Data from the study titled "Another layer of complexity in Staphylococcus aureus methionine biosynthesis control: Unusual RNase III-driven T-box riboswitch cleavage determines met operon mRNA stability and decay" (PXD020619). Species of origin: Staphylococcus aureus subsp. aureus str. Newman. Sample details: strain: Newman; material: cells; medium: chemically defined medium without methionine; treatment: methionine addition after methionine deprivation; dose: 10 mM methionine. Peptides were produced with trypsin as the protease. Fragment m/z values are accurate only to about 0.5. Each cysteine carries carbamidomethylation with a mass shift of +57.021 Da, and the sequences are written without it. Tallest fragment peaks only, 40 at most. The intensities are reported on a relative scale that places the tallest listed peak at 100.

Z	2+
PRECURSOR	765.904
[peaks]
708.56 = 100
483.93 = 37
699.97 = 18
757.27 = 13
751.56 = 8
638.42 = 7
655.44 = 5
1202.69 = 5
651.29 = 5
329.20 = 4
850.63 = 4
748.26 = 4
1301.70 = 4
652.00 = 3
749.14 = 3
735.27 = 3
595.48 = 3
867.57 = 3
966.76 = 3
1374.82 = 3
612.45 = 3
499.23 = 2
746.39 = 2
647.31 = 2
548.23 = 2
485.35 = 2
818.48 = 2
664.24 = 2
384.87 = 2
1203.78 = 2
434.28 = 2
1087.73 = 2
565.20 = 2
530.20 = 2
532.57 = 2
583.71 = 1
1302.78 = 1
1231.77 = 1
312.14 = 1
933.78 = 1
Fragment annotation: 329.20: y3; 384.87: y7++; 483.93: y9++; 485.35: y4; 548.23: b5-NH3; 565.20: b5; 638.42: y6-NH3; 647.31: b6-NH3; 655.44: y6; 664.24: b6; 708.56: y13++; 735.27: a7; 746.39: b7-NH3; 751.56: y7-NH3; 757.27: precursor-H2O++; 850.63: y8-NH3; 867.57: y8; 966.76: y9; 1202.69: b11; 1203.78: b11 13C; 1301.70: y12; 1302.78: y12 13C
Putative peptide: DNGYDVVIGIRPGR, 95%
Modifications: none | Formula: C66H107N21O21 | Intensity explained: 79% | Bond coverage: 8 of 13 | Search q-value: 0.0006 | Protein match: Ketol-acid reductoisomerase (NADP(+)) (ilvC, A6QIQ2) | Order not shown by the fragments: G3-D5, G9-I10, P12-R14